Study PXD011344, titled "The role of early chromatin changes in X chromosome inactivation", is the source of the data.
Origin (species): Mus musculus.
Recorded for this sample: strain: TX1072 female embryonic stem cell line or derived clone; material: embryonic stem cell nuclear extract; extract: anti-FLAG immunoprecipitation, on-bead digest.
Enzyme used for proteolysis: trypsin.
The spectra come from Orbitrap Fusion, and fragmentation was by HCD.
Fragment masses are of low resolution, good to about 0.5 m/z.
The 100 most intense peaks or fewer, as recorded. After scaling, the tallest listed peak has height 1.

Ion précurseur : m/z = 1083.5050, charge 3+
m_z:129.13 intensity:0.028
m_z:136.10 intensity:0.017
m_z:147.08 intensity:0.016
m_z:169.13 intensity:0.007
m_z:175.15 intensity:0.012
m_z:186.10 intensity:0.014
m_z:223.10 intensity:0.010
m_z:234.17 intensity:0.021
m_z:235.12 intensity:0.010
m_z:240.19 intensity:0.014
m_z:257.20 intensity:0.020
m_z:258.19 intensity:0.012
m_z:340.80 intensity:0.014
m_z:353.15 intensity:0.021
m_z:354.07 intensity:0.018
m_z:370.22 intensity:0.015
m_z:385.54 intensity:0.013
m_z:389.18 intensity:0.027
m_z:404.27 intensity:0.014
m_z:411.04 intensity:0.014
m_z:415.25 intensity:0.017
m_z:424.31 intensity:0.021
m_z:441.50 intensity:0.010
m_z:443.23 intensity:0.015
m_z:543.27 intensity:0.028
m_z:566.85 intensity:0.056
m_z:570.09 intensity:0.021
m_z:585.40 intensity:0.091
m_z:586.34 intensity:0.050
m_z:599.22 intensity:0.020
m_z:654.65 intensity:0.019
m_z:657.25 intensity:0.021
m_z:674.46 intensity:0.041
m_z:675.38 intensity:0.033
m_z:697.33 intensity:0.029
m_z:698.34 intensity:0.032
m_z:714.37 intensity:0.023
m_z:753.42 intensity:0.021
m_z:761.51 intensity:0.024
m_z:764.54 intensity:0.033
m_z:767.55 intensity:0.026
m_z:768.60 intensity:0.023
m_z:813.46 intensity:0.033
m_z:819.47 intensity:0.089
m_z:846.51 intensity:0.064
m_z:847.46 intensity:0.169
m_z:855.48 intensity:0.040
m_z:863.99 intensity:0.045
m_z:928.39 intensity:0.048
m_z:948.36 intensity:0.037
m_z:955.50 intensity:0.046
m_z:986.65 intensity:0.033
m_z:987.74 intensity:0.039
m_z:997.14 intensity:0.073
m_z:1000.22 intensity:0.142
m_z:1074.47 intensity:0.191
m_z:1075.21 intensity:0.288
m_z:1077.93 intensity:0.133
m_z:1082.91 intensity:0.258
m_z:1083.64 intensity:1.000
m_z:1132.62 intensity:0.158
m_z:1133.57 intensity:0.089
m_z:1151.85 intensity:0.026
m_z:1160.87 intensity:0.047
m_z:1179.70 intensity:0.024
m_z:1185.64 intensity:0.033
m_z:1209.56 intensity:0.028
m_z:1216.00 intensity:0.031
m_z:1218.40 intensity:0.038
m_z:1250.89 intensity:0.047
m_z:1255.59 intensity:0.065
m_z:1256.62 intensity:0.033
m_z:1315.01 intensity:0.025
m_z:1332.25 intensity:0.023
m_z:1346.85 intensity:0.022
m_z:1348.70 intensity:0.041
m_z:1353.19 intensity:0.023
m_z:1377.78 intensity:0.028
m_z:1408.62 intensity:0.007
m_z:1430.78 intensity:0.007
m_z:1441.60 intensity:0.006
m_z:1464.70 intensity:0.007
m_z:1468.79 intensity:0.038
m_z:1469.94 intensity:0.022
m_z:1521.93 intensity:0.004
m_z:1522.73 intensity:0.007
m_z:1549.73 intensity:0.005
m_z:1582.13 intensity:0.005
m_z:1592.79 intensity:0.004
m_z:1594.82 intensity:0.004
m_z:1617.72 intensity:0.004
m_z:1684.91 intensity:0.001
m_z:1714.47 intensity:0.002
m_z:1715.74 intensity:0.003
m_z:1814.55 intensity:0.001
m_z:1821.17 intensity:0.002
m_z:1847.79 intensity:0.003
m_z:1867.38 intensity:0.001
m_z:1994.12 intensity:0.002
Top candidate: GSGFGHNGVDGNGVGQSQAGSGSTPSEPHPVLEK via the M+1 peak
P(correct): 0.80
Alternatives: GSGFGHNGVDGN[Deamidated]GVGQSQAGSGSTPSEPHPVLEK, 0.05
Protein: YTH domain-containing family protein 2 (Ythdf2, Q91YT7) | Position in protein: 358-391 | Precursor neutral mass: 3247.493 Da (M+1 peak)
What each peak is (first sequence): y1 147.08; y3 389.18; y5 585.40; y7 819.47; y10 1132.62; y10++ 566.85; y13 1377.78; y14 1464.70; y15++ 761.51; y16 1592.79; y20++ 997.14; y21+++ 698.34; y22++ 1075.21; y24++ 1160.87; y25++ 1218.40; y28++ 1353.19; b4++ 175.15; b6 543.27; b7 657.25; b8 714.37; b9 813.46; b10 928.39; b14 1255.59; b17++ 764.54; b19++ 863.99; b29++ 1332.25; y1-H2O 129.13; b8-NH3 697.33; b22-H2O++ 955.50; y10 13C 1133.57; b14 13C 1256.62